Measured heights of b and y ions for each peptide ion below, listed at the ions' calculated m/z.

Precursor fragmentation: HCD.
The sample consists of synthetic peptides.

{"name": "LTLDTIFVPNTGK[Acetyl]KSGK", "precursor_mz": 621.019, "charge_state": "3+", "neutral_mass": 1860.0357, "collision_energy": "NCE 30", "peaks": [[958.532, 100, "y9"], [479.769, 64, "y9++"], [215.139, 41, "b2"], [823.959, 33, "y15++"], [602.838, 21, "y11++"], [767.417, 21, "y14++"], [1204.668, 16, "y11"], [659.380, 15, "y12++"], [874.483, 15, "y16++"], [709.904, 14, "y13++"], [1057.600, 13, "y10"], [529.304, 10, "y10++"], [443.250, 8, "b4"], [147.113, 6, "y1"], [861.479, 6, "y8"], [544.298, 4, "b5"], [646.388, 4, "y6"], [747.436, 4, "y7"], [657.382, 2, "b6"], [291.166, 1, "y3"]]}

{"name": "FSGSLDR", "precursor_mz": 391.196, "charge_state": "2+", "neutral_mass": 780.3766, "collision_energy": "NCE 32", "peaks": [[634.315, 100, "y6"], [547.283, 81, "y5"], [175.119, 39, "y1"], [490.262, 11, "y4"], [235.108, 10, "b2"], [403.230, 7, "y3"], [290.146, 6, "y2"]]}

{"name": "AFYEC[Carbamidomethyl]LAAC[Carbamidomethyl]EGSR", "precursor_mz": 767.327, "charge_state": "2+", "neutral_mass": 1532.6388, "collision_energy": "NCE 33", "peaks": [[750.320, 100, "y7"], [1023.435, 68, "y9"], [679.283, 65, "y6"], [863.404, 47, "y8"], [1152.477, 43, "y10"], [219.113, 34, "b2"], [608.246, 33, "y5"], [1315.541, 23, "y11"], [319.172, 21, "y3"], [382.176, 15, "b3"], [175.119, 13, "y1"], [448.215, 12, "y4"], [511.219, 6, "b4"], [262.151, 3, "y2"], [512.221, 3, "y9++"], [784.333, 3, "b6"], [671.249, 1, "b5"], [855.371, 1, "b7"]]}